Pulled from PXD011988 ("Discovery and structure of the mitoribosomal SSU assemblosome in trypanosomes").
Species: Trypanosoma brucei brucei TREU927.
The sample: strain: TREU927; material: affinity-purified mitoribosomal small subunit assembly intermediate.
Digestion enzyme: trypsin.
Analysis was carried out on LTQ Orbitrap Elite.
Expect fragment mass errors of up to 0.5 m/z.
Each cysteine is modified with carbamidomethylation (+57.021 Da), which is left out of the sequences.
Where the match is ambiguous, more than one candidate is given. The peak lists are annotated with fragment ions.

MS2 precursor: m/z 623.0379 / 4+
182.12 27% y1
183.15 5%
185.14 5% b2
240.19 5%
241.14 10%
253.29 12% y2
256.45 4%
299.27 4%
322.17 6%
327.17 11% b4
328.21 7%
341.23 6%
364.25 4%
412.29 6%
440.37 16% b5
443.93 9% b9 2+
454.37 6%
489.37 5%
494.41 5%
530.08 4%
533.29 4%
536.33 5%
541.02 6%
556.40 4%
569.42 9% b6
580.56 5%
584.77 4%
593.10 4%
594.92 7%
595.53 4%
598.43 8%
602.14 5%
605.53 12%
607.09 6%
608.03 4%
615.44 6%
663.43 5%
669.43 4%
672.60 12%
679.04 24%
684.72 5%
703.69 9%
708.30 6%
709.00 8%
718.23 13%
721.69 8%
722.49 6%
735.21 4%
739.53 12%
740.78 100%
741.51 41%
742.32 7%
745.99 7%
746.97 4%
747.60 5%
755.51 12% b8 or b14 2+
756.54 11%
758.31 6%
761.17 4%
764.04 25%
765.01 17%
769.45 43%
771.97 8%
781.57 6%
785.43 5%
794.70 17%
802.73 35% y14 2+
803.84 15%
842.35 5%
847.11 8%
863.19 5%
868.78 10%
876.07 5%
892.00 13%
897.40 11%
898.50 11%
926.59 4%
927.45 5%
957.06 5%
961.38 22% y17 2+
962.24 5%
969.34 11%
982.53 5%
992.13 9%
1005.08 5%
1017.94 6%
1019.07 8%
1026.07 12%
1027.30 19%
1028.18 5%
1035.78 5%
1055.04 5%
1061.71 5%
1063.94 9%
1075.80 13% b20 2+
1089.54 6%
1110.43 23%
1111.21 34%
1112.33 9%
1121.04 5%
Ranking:
1. LAAALEEGMEELMVHTMTAVSAY with a sodium ion in place of a proton (+21.982 Da); the site is not settled (strong)
Protein's organism: Trypanosoma brucei